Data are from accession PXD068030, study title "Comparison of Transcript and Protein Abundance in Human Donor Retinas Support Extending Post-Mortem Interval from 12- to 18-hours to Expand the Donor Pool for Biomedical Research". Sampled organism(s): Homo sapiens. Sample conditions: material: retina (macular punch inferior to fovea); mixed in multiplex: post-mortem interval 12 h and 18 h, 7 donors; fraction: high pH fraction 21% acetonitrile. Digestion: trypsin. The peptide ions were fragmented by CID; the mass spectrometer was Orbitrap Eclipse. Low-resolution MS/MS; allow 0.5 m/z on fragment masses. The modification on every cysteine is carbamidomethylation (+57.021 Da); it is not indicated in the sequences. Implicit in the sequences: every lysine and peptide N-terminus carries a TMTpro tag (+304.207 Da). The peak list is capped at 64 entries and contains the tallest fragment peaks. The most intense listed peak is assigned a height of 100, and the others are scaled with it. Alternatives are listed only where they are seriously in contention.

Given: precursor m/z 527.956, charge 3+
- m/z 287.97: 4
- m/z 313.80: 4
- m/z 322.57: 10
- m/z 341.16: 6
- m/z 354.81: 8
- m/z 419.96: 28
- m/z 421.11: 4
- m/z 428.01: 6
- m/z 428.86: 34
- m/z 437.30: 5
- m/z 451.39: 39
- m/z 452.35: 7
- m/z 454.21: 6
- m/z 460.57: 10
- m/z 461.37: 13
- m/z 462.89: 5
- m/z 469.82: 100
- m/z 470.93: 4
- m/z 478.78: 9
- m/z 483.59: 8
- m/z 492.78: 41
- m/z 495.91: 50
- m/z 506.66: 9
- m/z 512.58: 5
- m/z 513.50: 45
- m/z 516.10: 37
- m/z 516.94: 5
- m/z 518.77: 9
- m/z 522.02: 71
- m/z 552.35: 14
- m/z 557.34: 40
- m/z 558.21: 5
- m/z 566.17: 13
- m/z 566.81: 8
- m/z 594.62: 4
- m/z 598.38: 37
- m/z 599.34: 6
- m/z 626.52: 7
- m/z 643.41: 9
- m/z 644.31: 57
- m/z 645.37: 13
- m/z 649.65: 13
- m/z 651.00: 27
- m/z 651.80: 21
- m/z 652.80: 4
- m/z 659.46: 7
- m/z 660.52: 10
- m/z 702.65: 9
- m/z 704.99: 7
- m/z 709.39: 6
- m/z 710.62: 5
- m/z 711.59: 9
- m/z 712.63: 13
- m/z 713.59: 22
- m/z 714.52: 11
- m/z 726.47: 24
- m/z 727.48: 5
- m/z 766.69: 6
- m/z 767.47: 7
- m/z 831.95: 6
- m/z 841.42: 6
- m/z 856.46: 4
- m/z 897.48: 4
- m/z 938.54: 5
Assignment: DHSPDQFK (99%)
Elemental formula: C58[13C]14H110N14[15N]4O21 | Calculated monoisotopic mass: 1580.8444 Da | Intensity explained: 57% | Bond coverage: 6 of 7 | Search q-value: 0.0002 | Organism: Homo sapiens | Observed mass: 1580.846 Da
Fragment matches:
b5-H2O 2+: 419.96
b5 2+: 428.86
y1: 451.39
y1 isotope: 452.35
y5 2+: 469.82
b6 2+: 492.78
y6 2+: 513.50
precursor-H2O 3+: 522.02
b2: 557.34
b2 isotope: 558.21
b7 2+: 566.17
y2: 598.38
y2 isotope: 599.34
b3: 644.31
b3 isotope: 645.37
y3-NH3: 709.39
y3: 726.47
y3 isotope: 727.48
y4: 841.42
b5: 856.46
y5: 938.54